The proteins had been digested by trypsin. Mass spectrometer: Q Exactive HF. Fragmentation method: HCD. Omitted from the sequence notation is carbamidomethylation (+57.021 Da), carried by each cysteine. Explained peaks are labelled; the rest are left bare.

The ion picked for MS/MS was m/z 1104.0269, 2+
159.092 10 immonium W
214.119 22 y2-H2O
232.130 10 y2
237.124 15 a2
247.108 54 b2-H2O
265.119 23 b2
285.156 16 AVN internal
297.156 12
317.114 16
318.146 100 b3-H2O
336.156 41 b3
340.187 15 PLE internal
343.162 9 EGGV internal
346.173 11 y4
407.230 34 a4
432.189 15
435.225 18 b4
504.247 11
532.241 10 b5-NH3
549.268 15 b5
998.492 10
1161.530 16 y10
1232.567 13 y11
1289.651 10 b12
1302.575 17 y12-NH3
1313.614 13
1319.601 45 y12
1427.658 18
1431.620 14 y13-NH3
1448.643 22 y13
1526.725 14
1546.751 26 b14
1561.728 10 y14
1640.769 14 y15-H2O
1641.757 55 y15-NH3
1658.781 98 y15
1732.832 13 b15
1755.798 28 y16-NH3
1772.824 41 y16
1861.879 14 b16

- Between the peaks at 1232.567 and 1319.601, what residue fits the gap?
  Gap of 87.034 observed, consistent with residue mass 87.032 for serine (S).

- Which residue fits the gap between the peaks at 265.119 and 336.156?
  The gap equals 71.037 and corresponds to alanine (A), which has a residue mass of 71.037.

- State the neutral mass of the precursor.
  The m/z less the proton mass (1.00728), all multiplied by 2, is 2206.039 Da.

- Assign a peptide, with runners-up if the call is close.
  YTAVNPLESASRQEWEGGVN (0.99)

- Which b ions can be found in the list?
  b2, b3, b4, b5, b12, b14, b15 and b16.

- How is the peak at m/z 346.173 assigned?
  m/z 346.173 is labelled y4, which refers to the last 4 residues (GGVN), charge 1+.

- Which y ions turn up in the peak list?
  y2, y4, y10, y11, y12, y13, y14, y15 and y16.

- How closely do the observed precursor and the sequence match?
  m/z (calc) = 1104.0218; error = +4.6 ppm.